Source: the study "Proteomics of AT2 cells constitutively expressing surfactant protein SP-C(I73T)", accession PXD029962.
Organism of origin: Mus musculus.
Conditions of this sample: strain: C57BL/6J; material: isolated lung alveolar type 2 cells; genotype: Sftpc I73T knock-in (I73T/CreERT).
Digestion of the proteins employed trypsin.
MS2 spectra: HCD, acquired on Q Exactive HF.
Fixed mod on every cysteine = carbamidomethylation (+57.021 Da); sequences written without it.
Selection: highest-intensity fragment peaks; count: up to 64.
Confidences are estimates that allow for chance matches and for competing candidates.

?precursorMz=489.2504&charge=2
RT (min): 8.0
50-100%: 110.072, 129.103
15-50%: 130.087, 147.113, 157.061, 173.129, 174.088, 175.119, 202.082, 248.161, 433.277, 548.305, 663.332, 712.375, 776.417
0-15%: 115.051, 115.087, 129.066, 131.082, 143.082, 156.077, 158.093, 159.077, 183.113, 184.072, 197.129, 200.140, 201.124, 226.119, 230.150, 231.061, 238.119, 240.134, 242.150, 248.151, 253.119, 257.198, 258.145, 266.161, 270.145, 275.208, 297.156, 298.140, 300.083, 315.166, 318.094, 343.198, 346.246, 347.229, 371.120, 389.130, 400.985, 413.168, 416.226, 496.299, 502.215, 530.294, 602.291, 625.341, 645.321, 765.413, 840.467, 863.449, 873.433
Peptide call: NSLDDSAKK
How sure: confident
Mods: none
Monoisotopic mass: 976.4825 Da
Mass error: +3.8 ppm
Intensity explained: 46%
Observed mass: 976.486 Da
Order taken from the database: none
Matched peaks: y1-H2O+ at 129.103 | y1-NH3+ at 130.087 | y1+ at 147.113 | a2+ at 174.088 | b2-H2O+ at 184.072 | b2+ at 202.082 | y2-H2O+ at 257.198 | y2+ at 275.208 | b3-H2O+ at 297.156 | b3-NH3+ at 298.140 | int. DDS-H2O at 300.083 | b3+ at 315.166 | int. DDS at 318.094 | y3+ at 346.246 | int. DDSA at 389.130 | b4-NH3+ at 413.168 | y4+ at 433.277 | y5-H2O+ at 530.294 | y5+ at 548.305 | y6-H2O+ at 645.321 | y6+ at 663.332 | y7+ at 776.417 | y8+ at 863.449